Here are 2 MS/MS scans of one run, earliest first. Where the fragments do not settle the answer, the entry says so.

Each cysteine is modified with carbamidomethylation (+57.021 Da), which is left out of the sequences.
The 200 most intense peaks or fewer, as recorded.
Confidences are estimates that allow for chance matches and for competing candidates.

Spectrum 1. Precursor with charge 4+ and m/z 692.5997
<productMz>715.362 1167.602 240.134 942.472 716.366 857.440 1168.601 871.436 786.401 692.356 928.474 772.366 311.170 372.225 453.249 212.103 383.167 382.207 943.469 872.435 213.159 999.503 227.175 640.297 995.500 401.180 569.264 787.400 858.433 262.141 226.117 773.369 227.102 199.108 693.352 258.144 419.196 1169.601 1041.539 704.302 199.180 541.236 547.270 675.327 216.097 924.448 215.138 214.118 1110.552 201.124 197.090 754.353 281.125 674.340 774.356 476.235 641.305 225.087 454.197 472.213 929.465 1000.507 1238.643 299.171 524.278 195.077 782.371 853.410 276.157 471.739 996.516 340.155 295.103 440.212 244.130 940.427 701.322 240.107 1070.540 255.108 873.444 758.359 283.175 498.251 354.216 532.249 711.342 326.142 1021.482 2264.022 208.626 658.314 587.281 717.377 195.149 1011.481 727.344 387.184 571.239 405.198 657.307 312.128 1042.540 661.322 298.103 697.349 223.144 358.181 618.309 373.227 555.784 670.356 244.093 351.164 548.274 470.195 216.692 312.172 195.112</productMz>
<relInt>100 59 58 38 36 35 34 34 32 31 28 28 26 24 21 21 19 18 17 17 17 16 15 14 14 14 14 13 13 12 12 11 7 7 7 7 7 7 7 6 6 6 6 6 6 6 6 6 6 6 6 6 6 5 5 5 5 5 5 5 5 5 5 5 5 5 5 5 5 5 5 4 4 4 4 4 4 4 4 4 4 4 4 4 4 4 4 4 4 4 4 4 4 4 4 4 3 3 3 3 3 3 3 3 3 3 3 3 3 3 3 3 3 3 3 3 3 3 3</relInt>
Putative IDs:
1. LASM[+15.9949]PAGGAVAVSAGGGSAAPAAAAAPAAAEEK selected as M+1 99%
Molecular formula: C116H192N34O42S
Monoisotopic mass: 2765.3654 Da
Bonds covered: 20 of 32
Order taken from the database: L1-M4, P5-A6, S13-A19, E32-K33
Assigned peaks:
mz,ion
276.157,y2
405.198,y3
476.235,y4
547.270,y5
618.309,y6
715.362,y7
358.181,y7^2
786.401,y8
857.440,y9
928.474,y10
999.503,y11
1070.540,y12
1167.602,y13
1238.643,y14
419.196,b4
587.281,b6
701.322,b8
772.366,b9
871.436,b10
942.472,b11
1041.539,b12
258.144,y2-H2O
387.184,y3-H2O
697.349,y7-H2O
754.353,b9-H2O
1110.552,b13-H2O
214.118,internal-AAA
216.097,internal-SAG
226.117,internal-PAG
240.134,internal-AAP
299.171,internal-GAVA
311.170,internal-AAPA
382.207,internal-PAAAA
440.212,internal-PAAAE
453.249,internal-PAGGAV
312.172,internal-AAPA 13C
548.274,y5 13C
716.366,y7 13C
773.369,b9 13C
787.400,y8 13C
872.435,b10 13C
873.444,b10 13C2
943.469,b11 13C
1000.507,y11 13C
1042.540,b12 13C
1168.601,y13 13C
1169.601,y13 13C2

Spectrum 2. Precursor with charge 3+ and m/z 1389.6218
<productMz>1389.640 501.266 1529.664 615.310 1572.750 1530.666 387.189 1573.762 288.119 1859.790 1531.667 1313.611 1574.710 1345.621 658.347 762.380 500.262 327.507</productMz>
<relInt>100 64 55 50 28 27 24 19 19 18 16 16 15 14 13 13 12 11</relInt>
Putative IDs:
1. VTGEITGLADGEHGFHVHEFGDNTN[+0.9840]GCTSAGPHFNPEQK selected as M+2 50%
2. another sequence or form 50%
Assigned peaks:
mz,ion
501.266,y4
615.310,y5
762.380,y6
1529.664,y14
1859.790,y17
387.189,b4
500.262,b5
658.347,b7
288.119,internal-TGE
1530.666,y14 13C
1531.667,y14 13C2

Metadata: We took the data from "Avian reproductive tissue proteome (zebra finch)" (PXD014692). Sampled organism(s): Taeniopygia guttata. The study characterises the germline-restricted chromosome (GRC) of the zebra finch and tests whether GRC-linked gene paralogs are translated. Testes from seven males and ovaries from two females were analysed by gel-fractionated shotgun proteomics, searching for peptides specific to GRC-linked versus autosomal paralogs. For digestion, trypsin was used. Acquisition: HCD on Q Exactive.